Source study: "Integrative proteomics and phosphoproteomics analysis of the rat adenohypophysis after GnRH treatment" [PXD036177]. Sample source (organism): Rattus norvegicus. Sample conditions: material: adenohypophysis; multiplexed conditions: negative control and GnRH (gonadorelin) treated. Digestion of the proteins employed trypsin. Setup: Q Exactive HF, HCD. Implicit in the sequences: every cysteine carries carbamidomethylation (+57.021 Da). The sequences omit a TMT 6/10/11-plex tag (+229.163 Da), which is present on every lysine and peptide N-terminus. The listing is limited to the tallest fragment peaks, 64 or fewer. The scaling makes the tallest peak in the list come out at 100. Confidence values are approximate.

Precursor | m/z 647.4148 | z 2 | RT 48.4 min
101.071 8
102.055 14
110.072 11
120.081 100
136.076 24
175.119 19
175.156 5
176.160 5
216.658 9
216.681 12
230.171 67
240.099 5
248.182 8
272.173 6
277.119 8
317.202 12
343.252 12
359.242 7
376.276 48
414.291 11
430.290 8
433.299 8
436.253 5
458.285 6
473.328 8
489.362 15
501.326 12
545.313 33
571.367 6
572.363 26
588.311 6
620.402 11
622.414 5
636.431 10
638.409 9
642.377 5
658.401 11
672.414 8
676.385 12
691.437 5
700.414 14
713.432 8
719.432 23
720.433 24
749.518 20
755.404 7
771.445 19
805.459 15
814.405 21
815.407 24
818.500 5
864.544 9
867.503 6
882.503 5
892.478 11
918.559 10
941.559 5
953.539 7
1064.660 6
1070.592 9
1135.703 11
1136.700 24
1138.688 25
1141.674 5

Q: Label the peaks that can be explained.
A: y1 +K = 376.276, y2 +I = 489.362, y3 +F = 636.431, y4 +L = 749.518, y5 +D = 864.544, b1 +S = 317.202, b2 +L = 430.290, b3 +D = 545.313, b4 +L = 658.401, b5 +F = 805.459, b6 +I = 918.559, y1-NH3 = 359.242, parent-H2O^2 = 638.409, immonium F = 120.081, whole tag = 230.171

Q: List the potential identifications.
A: SLDLFIK
Estimated confidence: confident